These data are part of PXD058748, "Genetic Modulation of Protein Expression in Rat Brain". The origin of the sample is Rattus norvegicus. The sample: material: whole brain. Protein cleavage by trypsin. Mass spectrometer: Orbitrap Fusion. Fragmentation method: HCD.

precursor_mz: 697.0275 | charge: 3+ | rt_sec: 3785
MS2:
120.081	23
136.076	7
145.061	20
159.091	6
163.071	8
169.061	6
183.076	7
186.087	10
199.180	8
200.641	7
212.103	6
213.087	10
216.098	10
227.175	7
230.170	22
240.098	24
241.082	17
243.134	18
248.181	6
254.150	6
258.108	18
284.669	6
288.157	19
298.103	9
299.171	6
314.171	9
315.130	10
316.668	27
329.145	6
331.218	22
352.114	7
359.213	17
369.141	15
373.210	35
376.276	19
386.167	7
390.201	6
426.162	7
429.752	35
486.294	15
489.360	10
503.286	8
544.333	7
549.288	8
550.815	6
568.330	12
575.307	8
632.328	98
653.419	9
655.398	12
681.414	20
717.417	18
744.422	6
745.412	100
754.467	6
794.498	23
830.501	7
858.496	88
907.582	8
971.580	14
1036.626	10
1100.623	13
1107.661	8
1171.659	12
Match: [TMT6plex]-TPM[Oxidation]GLLLEALGQEQEAGS - firm, 99%
Modified residues: a TMT 6/10/11-plex tag on the N-terminus and oxidation on M3
Elemental formula: C86[13C]4H150N21[15N]O32S
Theoretical neutral mass: 2088.0612 Da
Mass error: -0.2 ppm
Explained intensity: 58%
Bonds covered: 9 of 17
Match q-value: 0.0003
Protein match: PRA1 family protein (Praf2, A0A0G2JTX2)
Protein positions: 161-178
Protein's organism: Rattus norvegicus
Order taken from the database: P2-M3, L10-A16, G17-S18
Fragment assignments: 145.061 y(2)-18; 163.071 y(2); 216.098 y(3)-18; 230.170 cleaved tag; 240.098 internal EAG-18; 258.108 internal EAG; 299.171 internal LGQ; 314.171 internal LEA; 315.130 internal GQE; 329.145 internal QEA; 331.218 b(1); 386.167 internal QEQ; 568.330 b(4)-64; 575.307 b(3); 632.328 b(4); 681.414 b(5)-64; 717.417 a(5); 745.412 b(5); 794.498 b(6)-64; 830.501 a(6); 858.496 b(6); 907.582 b(7)-64; 971.580 b(7); 1036.626 b(8)-64; 1100.623 b(8); 1107.661 b(9)-64; 1171.659 b(9)